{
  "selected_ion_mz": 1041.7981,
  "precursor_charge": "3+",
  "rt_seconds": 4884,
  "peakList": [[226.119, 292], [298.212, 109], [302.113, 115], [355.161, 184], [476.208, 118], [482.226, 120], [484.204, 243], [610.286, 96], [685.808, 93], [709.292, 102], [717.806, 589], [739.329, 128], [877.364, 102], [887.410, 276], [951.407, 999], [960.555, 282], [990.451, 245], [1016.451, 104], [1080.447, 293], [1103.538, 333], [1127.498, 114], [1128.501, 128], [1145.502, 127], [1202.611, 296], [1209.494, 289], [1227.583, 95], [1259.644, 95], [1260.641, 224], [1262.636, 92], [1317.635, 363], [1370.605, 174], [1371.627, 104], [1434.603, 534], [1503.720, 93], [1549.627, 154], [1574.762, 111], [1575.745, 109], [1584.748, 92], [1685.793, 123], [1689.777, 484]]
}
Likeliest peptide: MKVWGC(cam)DIIVDWADPQEEPDEQTM(ox)SK (99%)
Modified residues: carbamidomethylation on C6 and oxidation on M24
Theoretical neutral mass: 3122.3671 Da
Bonds covered: 14 of 25
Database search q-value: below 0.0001
Precursor neutral mass: 3122.372 Da
Annotated peaks: 951.407: y8, 717.806: y12^2+, 1434.603: y12, 1689.777: b14, 1317.635: b11, 1103.538: b9, 1202.611: b10, 1080.447: y9, 226.119: PQ internal, 1209.494: y10, 887.410: y8-CH4SO, 990.451: b8, 484.204: PQEE internal, 355.161: PQE internal, 1370.605: y12-CH4SO, 1549.627: y13, 739.329: y6, 1145.502: y10-CH4SO, 482.226: y4, 476.208: y8^2+, 302.113: DW internal, 1574.762: b13, 1016.451: y9-CH4SO, 709.292: y12-NH3^2+, 877.364: b7, 610.286: y5, 1503.720: b12, 685.808: y12-CH4SO^2+

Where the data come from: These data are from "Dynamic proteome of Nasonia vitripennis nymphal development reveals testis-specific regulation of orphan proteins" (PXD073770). The sample was taken from Nasonia vitripennis. The proteins were cleaved with trypsin. The peptides were measured on Q Exactive HF.